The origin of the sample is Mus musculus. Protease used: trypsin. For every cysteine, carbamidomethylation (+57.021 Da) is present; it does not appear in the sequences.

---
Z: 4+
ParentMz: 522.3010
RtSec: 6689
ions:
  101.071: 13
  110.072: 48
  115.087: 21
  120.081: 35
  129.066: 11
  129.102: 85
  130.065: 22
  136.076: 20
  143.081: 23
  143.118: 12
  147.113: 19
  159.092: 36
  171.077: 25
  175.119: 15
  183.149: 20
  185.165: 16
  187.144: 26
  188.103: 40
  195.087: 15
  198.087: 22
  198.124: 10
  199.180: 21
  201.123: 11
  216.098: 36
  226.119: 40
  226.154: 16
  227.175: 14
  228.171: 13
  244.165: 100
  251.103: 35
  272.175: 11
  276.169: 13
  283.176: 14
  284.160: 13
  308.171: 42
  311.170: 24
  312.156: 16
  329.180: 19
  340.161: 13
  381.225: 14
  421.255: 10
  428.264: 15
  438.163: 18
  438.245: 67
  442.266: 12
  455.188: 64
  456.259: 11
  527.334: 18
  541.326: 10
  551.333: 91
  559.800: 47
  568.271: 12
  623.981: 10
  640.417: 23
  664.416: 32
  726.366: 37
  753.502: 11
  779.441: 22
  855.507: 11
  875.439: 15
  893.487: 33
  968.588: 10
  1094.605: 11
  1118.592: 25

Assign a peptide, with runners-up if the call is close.
NTILVKWLPQNDLLGHPK
Match confidence: confident

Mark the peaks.
  147.113 y1
  244.165 y2
  381.225 y3
  438.245 y4
  551.333 y5
  276.169 y5++
  664.416 y6
  779.441 y7
  893.487 y8
  1118.592 y10
  559.800 y10++
  216.098 b2
  329.180 b3
  442.266 b4
  541.326 b5
  855.507 b7
  428.264 b7++
  968.588 b8
  129.102 y1-H2O
  226.154 y2-H2O
  198.087 b2-H2O
  311.170 b3-H2O
  312.156 b3-NH3
  188.103 a2
  195.087 internal GH
  198.124 internal PQ-CO
  199.180 internal IL-CO
  226.119 internal PQ
  227.175 internal IL
  228.171 internal VK
  308.171 internal LGH
  340.161 internal PQN
  421.255 internal LLGH
  455.188 internal PQND
  527.334 internal LVKW
  568.271 internal PQNDL
  101.071 imm Q
  110.072 imm H
  159.092 imm W